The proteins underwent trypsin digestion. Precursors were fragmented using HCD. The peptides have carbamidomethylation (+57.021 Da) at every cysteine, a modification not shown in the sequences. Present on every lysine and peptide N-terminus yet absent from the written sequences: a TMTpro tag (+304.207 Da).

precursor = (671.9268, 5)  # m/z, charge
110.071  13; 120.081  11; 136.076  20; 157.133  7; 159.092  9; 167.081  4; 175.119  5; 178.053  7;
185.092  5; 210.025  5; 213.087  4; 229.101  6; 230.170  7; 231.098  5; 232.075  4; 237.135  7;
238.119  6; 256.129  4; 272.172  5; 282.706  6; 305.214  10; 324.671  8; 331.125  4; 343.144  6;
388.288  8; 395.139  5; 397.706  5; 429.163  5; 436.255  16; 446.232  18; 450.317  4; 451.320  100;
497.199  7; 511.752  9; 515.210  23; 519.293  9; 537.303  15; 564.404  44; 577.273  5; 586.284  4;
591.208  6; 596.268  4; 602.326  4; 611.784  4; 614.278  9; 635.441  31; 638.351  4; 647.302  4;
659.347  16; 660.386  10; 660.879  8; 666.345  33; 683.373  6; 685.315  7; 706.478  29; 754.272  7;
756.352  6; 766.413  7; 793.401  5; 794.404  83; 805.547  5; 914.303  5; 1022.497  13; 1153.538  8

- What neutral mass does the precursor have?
  3354.598 Da = 5 × (m/z − 1.00728).

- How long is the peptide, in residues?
  Peptide length = 25 residues.

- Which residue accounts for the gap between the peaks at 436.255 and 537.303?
  The gap amounts to 101.048; the matching residue is threonine (T) at residue mass 101.048.

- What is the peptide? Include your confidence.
  MTEQPMMCAYCVTEPSAGSDVAAIK
P(correct): 99%

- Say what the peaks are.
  {"136.076": "Imm-Y", "167.081": "int. PS-H2O", "185.092": "int. PS", "213.087": "int. TE-H2O", "229.101": "int. PM", "231.098": "int. TE", "232.075": "int. CA", "238.119": "int. PSA-H2O", "256.129": "int. PSA", "282.706": "y2++", "305.214": "whole tag", "331.125": "int. AGSD", "395.139": "int. CAY", "436.255": "b1+", "451.320": "y1+", "515.210": "int. PSAGSD", "519.293": "b2-H2O+", "537.303": "b2+", "564.404": "y2+", "591.208": "int. PMMCA", "635.441": "y3+", "638.351": "a3+", "666.345": "b3+", "706.478": "y4+", "754.272": "int. PMMCAY", "766.413": "y13-H2O++", "794.404": "b4+", "805.547": "y5+", "1022.497": "b6+", "1153.538": "b7+"}

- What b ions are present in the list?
  b1, b2, b3, b4, b6 and b7.

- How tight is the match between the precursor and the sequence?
  m/z calculated: 671.9257. Resulting error: +1.6 ppm.

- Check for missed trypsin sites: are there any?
  None were missed.